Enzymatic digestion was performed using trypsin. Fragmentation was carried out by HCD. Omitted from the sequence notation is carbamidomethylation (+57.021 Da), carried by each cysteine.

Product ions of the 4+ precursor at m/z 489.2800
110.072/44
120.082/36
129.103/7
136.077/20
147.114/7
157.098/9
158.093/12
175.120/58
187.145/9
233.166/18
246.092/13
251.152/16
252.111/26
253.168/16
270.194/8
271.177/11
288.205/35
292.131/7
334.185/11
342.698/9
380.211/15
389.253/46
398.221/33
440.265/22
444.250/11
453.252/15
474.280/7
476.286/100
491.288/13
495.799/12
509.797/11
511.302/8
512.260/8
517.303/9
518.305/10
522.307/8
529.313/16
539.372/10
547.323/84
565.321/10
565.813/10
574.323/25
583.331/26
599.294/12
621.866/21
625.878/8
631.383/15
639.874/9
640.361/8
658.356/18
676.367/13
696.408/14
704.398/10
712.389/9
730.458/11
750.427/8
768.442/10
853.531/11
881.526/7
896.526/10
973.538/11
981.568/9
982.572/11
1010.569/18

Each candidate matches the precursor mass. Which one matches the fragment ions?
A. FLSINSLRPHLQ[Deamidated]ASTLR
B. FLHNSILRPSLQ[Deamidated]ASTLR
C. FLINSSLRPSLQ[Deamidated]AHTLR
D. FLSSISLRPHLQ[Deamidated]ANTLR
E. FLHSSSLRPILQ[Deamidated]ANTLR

(B)
Number of matched b and y ions: 10 for A, 18 for B, 4 for C, 6 for D and 7 for E.

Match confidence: almost certain, 99%
Annotated peaks: 110.07: immonium H, 120.08: immonium F, 158.09: y1-NH3+, 175.12: y1+, 233.17: a2+, 251.15: internal LH, 252.11: internal HN, 270.19: y2-H2O+, 271.18: y2-NH3+, 288.21: y2+, 380.21: b3-H2O+, 389.25: y3+, 398.22: b3+, 476.29: y4+, 491.29: b8++, 512.26: b4+, 529.31: y5-H2O+, 547.32: y5+, 565.32: y10++, 574.32: b10-H2O++, 583.33: b10++, 599.29: b5+, 621.87: y11++, 639.87: b11++, 658.36: y6-H2O+, 676.37: y6+, 704.40: b12++, 712.39: b6+, 973.54: y9+, 981.57: b8+, 982.57: b8+ 13C